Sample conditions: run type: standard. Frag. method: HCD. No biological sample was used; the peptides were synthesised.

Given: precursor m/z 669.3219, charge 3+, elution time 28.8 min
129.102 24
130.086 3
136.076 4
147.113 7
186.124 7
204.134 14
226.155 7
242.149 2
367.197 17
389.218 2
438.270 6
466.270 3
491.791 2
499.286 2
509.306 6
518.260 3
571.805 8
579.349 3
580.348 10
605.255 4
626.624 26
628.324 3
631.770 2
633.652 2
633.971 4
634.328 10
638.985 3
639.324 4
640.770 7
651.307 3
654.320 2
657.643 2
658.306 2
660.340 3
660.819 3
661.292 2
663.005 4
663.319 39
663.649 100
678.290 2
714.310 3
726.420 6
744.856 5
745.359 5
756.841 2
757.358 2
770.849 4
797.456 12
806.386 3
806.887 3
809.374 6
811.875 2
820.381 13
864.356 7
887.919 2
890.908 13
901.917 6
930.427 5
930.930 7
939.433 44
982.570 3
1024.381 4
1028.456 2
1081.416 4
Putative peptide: KPYEC(cam)GEC(cam)GKAFLVYGK
Confidence in the match: very high
Mass error: +0.1 ppm | Bonds covered: 15 of 16 | Stretches of unproven order: G6-E7
Fragment annotation: 147.113 is y1 +K, 204.134 is y2 +G, 367.197 is y3 +Y, 466.270 is y4 +V, 579.349 is y5 +L, 726.420 is y6 +F, 797.456 is y7 +A, 982.570 is y9 +GK, 491.791 is y9(2+), 571.805 is y10(2+) +C(cam), 744.856 is y13(2+) +C(cam)GE, 809.374 is y14(2+) +E, 890.908 is y15(2+) +Y, 939.433 is y16(2+) +P, 626.624 is y16(3+), 226.155 is b2 +KP, 389.218 is b3 +Y, 518.260 is b4 +E, 678.290 is b5 +C(cam), 864.356 is b7 +GE, 1024.381 is b8 +C(cam), 1081.416 is b9 +G, 605.255 is b10(2+) +K, 640.770 is b11(2+) +A, 714.310 is b12(2+) +F, 770.849 is b13(2+) +L, 820.381 is b14(2+) +V, 901.917 is b15(2+) +Y, 930.427 is b16(2+) +G, 129.102 is y1-H2O, 130.086 is y1-NH3, 186.124 is y2-H2O, 631.770 is b11-H2O(2+), 811.875 is b14-NH3(2+), 663.319 is precursor-H2O(3+), 663.649 is precursor-NH3(3+), 136.076 is imm. Y, 745.359 is y13(2+) iso1, 930.930 is b16(2+) iso1